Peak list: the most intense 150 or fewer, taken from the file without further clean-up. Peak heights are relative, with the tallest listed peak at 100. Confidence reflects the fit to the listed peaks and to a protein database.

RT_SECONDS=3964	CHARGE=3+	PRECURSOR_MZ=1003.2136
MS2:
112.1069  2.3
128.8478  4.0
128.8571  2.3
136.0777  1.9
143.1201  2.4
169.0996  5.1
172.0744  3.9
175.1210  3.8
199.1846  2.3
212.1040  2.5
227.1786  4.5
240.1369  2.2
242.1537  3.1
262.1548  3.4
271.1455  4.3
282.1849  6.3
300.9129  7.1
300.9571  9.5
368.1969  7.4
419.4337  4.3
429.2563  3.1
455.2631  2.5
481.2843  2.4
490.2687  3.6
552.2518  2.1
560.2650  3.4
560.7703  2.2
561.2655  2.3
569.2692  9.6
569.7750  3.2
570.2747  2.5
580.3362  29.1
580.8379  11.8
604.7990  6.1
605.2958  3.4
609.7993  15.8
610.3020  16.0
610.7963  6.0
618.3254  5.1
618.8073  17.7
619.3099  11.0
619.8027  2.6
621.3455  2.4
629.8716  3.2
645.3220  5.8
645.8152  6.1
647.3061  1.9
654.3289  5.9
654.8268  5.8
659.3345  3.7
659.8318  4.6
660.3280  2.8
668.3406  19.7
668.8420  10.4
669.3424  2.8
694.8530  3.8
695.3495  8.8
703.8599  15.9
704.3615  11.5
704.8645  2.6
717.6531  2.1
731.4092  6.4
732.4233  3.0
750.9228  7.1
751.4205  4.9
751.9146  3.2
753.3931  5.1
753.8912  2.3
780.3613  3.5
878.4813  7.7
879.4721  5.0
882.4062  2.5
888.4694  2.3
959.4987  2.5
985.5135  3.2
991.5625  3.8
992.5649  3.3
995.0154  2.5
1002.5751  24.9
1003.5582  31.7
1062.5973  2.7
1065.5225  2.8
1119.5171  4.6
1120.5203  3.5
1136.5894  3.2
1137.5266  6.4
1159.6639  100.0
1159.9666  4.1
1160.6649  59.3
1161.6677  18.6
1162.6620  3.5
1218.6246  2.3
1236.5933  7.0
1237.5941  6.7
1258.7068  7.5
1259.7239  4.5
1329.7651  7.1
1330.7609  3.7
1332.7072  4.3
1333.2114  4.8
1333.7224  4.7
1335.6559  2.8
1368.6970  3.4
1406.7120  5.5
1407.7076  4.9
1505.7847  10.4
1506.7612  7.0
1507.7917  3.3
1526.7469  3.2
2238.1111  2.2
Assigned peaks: b2 = 172.0744; b3 = 271.1455; internal PAL = 282.1849; b4 = 368.1969; internal PALF = 429.2563; internal PSHTE = 552.2518; b11-H2O++ = 560.2650; b11-H2O++ 13C = 560.7703; b11++ = 569.2692; b11++ 13C = 569.7750; b11++ 13C2 = 570.2747; b12-H2O++ = 609.7993; b12-H2O++ 13C = 610.3020; b12++ = 618.8073; b12++ 13C = 619.3099; b13-H2O++ = 659.3345; b13-NH3++ = 659.8318; b13-NH3++ 13C = 660.3280; b13++ = 668.3406; b13++ 13C = 668.8420; b13++ 13C2 = 669.3424; b14-H2O++ = 694.8530; b14-NH3++ = 695.3495; b14++ = 703.8599; b14++ 13C = 704.3615; b14++ 13C2 = 704.8645; b15++ = 753.3931; b15++ 13C = 753.8912; b11-H2O = 1119.5171; b11-H2O 13C = 1120.5203; b11 = 1137.5266; b12 = 1236.5933; b12 13C = 1237.5941; b13 = 1335.6559; b14 = 1406.7120; b14 13C = 1407.7076; b15 = 1505.7847
Best hit: GNVPSHTEIDSVVAVPALFLQEVSRLTE
How sure: moderate, 70%
Observed mass: 3006.619 Da

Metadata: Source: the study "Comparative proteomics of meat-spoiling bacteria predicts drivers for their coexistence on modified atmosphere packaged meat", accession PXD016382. Cells lysed in 8 M urea by bead beating, reduced (DTT), alkylated (chloroacetamide), trypsin digested, desalted; nanoLC C18 50 min gradient on Q Exactive HF-X, DDA, HCD, positive mode, label-free quantification. Conditions of this sample: material: bacterial cells; medium: meat simulation medium; time: exponential growth phase. The enzyme used for digestion was trypsin. Instrument: Q Exactive HF-X, HCD.